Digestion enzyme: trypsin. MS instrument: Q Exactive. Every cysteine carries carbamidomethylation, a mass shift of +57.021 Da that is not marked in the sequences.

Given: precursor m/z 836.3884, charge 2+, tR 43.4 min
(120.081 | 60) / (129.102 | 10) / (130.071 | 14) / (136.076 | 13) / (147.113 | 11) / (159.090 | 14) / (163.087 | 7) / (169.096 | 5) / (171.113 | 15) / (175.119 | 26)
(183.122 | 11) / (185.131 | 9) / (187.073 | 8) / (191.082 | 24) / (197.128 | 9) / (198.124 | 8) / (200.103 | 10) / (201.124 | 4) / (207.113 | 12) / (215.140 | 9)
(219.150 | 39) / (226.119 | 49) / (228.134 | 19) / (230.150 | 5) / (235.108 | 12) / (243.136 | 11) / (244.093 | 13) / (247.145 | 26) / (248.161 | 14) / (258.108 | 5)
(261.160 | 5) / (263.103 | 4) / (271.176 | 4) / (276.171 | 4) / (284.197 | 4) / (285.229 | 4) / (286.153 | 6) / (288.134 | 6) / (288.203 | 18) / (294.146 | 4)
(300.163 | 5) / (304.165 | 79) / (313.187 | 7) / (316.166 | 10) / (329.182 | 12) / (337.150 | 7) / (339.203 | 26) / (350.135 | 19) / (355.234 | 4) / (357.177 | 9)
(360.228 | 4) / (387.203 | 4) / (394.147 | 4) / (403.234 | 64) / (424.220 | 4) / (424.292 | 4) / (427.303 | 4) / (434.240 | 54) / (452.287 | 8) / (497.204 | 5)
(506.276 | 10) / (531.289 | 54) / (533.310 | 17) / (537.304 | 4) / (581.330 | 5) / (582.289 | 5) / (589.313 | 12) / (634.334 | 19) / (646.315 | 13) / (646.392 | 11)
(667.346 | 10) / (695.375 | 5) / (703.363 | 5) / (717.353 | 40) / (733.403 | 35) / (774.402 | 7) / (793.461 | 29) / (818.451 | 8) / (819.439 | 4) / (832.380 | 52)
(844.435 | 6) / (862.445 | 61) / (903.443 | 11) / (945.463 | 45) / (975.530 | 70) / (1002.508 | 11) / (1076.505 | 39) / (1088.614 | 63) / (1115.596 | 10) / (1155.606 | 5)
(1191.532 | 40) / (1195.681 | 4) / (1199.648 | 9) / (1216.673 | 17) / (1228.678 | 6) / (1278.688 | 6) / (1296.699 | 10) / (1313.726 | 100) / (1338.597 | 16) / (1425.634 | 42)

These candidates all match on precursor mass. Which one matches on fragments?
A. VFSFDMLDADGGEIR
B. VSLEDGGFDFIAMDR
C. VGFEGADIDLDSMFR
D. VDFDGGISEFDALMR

VFSFDMLDADGGEIR, option A.

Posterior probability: 99%
Fragment annotation: immonium F (120.081), y1 (175.119), a2 (219.150), int(ADG) (244.093), b2 (247.145), y2-NH3 (271.176), y2 (288.203), b3-H2O (316.166), int(SFD) (350.135), int(GGEI) (357.177), int(FSFD) (497.204), y5 (531.289), y6 (646.315), y7 (717.353), y8 (832.380), y9 (945.463), y10 (1076.505), y11 (1191.532), y12 (1338.597), y13 (1425.634)